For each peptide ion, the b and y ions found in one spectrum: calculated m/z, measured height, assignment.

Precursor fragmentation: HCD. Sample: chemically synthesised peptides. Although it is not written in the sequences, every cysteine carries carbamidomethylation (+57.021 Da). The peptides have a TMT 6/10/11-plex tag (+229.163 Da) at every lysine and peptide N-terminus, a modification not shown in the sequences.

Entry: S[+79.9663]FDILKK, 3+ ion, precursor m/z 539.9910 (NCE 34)
367.270 [11] <y2 2+>
376.276 [29] <y1>
397.169 [22] <b1>
423.812 [23] <y3 2+>
480.355 [100] <y4 2+>
537.868 [26] <y5 2+>
611.402 [49] <y6 2+>
621.849 [7] <b6 2+>
659.264 [19] <b3>
772.348 [5] <b4>

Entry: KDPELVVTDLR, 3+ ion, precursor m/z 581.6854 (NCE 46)
175.119 [42] <y1>
288.203 [100] <y2>
294.218 [6] <b1 2+>
351.731 [82] <b2 2+>
400.258 [4] <b3 2+>
403.230 [2] <y3>
464.779 [42] <b4 2+>
504.278 [2] <y4>
521.321 [22] <b5 2+>
570.855 [8] <b6 2+>
587.428 [3] <b1>
603.346 [3] <y5>
620.389 [1] <b7 2+>
702.455 [10] <b2>
815.499 [4] <y7>
928.550 [5] <b4>
1041.594 [18] <y9>

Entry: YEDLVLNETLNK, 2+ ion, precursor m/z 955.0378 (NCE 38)
376.276 [28] <y1>
393.234 [19] <b1>
490.319 [27] <y2>
522.276 [20] <b2>
603.403 [15] <y3>
637.303 [100] <b3>
704.450 [18] <y4>
750.387 [49] <b4>
833.493 [9] <y5>
849.456 [49] <b5>
947.536 [18] <y6>
962.540 [20] <b6>
1060.620 [23] <y7>
1076.583 [10] <b7>
1159.688 [9] <y8>
1205.625 [9] <b8>
1272.772 [9] <y9>
1306.673 [5] <b9>
1387.799 [2] <y10>
1419.757 [3] <b10>
1516.842 [3] <y11>
1533.800 [3] <b11>

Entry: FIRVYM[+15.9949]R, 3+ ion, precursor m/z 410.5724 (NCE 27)
175.119 [44] <y1>
322.154 [11] <y2>
323.716 [100] <b3 2+>
373.250 [22] <b4 2+>
377.239 [56] <b1>
454.781 [67] <b5 2+>
485.218 [33] <y3>
490.323 [44] <b2>
528.299 [67] <b6 2+>
584.286 [33] <y4>

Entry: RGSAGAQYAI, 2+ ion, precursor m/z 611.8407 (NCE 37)
132.102 [7] <y1>
203.139 [10] <y2>
329.695 [1] <b5 2+>
365.214 [5] <b6 2+>
366.202 [1] <y3>
386.271 [2] <b1>
429.243 [100] <b7 2+>
510.775 [51] <b8 2+>
546.293 [24] <b9 2+>
658.383 [2] <b5>
729.421 [9] <b6>
857.479 [27] <b7>
1020.542 [4] <b8>
1091.579 [1] <b9>

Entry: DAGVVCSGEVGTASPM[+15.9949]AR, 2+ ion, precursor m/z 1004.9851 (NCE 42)
175.119 [46] <y1>
246.156 [23] <y2>
345.197 [96] <b1>
416.234 [38] <b2>
473.256 [100] <b3>
490.244 [1] <y4>
572.324 [78] <b4>
671.393 [35] <b5>
831.423 [10] <b6>
918.455 [5] <b7>
975.477 [6] <b8>
1104.519 [17] <b9>
1203.588 [4] <b10>
1260.609 [2] <b11>
1361.657 [2] <b12>
1432.694 [1] <b13>

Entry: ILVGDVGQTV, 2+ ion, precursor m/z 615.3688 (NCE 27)
118.086 [6] <y1>
219.134 [97] <y2>
343.254 [7] <b1>
347.193 [4] <y3>
404.214 [2] <y4>
456.338 [10] <b2>
503.282 [2] <y5>
555.407 [21] <b3>
612.428 [6] <b4>
727.455 [100] <b5>
826.524 [85] <b6>
883.545 [42] <b7>
1011.604 [81] <b8>
1112.651 [3] <b9>

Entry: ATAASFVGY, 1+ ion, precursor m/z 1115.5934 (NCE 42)
182.081 [3] <y1>
239.103 [2] <y2>
301.207 [69] <b1>
402.255 [90] <b2>
473.292 [100] <b3>
544.329 [92] <b4>
631.361 [67] <b5>
778.430 [7] <b6>

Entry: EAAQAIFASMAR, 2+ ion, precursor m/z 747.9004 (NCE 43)
175.119 [70] <y1>
246.156 [11] <y2>
359.213 [66] <b1>
377.197 [7] <y3>
430.250 [51] <b2>
464.229 [10] <y4>
501.287 [40] <b3>
535.266 [11] <y5>
629.346 [68] <b4>
682.334 [16] <y6>
700.383 [100] <b5>
795.418 [10] <y7>
813.467 [44] <b6>
866.455 [14] <y8>
960.535 [12] <b7>
994.514 [11] <y9>
1031.572 [5] <b8>
1065.551 [12] <y10>
1118.604 [5] <b9>
1136.588 [21] <y11>

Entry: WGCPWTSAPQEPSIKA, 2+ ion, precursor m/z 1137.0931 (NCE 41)
416.250 [43] <b1>
447.313 [61] <y2>
473.271 [41] <b2>
560.397 [18] <y3>
633.302 [91] <b3>
647.429 [8] <y4>
730.354 [5] <b4>
744.482 [100] <y5>
873.524 [9] <y6>
916.434 [20] <b5>
1001.583 [3] <y7>
1017.481 [18] <b6>
1098.636 [27] <y8>
1104.513 [19] <b7>
1169.673 [4] <y9>
1175.551 [13] <b8>